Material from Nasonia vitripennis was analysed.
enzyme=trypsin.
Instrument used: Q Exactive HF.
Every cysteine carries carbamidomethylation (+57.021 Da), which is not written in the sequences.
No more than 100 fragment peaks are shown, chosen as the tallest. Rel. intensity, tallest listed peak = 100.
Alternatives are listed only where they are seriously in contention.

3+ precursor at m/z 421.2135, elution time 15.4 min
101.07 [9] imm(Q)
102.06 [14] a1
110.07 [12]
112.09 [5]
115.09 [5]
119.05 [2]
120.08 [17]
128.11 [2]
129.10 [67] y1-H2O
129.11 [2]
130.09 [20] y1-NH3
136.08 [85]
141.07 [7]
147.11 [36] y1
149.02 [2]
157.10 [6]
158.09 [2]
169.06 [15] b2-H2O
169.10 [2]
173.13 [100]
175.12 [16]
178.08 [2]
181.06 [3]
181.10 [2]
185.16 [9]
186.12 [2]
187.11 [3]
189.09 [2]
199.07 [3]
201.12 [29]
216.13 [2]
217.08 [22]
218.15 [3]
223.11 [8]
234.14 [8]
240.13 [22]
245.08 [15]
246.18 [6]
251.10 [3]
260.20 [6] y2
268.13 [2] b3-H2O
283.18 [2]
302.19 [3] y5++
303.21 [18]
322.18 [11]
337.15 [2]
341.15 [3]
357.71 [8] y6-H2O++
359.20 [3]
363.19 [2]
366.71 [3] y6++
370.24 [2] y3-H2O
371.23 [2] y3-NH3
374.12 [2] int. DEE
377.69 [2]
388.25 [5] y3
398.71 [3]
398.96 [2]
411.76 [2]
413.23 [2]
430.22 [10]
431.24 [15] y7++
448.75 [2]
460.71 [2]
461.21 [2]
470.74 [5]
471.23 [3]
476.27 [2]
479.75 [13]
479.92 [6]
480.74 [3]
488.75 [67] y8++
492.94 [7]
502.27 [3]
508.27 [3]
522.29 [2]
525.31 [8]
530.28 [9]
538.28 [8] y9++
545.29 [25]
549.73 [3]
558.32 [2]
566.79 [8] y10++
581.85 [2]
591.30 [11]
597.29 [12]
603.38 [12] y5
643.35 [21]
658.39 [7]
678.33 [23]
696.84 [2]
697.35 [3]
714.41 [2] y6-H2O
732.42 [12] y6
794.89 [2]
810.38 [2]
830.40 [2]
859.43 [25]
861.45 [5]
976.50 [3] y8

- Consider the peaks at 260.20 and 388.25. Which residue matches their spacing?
  Gap 128.05: glutamine (Q), residue mass 128.06.

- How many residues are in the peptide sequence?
  Residues: 11.

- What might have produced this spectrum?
  EGVDEESKQIK (high, 99%)